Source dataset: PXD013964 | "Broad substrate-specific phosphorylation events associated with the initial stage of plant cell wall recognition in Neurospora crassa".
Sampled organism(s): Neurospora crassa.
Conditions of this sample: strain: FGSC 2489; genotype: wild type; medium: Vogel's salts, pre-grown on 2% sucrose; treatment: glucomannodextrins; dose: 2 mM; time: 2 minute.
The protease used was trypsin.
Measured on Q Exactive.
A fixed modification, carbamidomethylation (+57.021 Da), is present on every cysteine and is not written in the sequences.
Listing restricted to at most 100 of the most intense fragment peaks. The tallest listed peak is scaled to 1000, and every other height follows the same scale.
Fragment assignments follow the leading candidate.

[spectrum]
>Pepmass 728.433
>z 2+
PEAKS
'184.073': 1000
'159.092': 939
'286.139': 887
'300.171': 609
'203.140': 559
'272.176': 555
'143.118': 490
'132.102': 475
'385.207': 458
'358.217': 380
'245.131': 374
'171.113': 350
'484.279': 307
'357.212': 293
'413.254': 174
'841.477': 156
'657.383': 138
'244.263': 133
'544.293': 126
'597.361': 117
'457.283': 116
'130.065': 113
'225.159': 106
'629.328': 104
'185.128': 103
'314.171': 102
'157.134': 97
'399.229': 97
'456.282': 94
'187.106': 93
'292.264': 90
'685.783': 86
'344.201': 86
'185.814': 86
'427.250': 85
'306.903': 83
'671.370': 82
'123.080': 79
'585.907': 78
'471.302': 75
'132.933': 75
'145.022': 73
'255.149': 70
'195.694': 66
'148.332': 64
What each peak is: 132.102 = y1+ | 143.118 = a2+ | 159.092 = imm(W) | 171.113 = b2+ | 185.128 = y2-H2O+ | 203.140 = y2+ | 245.131 = int IM | 272.176 = int IW-CO | 286.139 = b3+ | 300.171 = int IW | 314.171 = int DVV | 344.201 = int VIM | 357.212 = a4+ | 358.217 = int IML | 385.207 = b4+ | 413.254 = int LIW | 456.282 = a5+ | 457.283 = int VIML | 471.302 = int IMLI | 484.279 = b5+ | 544.293 = int MLIW | 597.361 = b6+ | 841.477 = b8+
Proposed peptides:
1) GLDVVIMLIWIAL	0.99
Chemical formula: C71H118N14O16S | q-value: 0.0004 | Protein match: Tctex-1 (NCU03882, V5IN83) | Location: 149-161 | Measured neutral mass: 1454.851 Da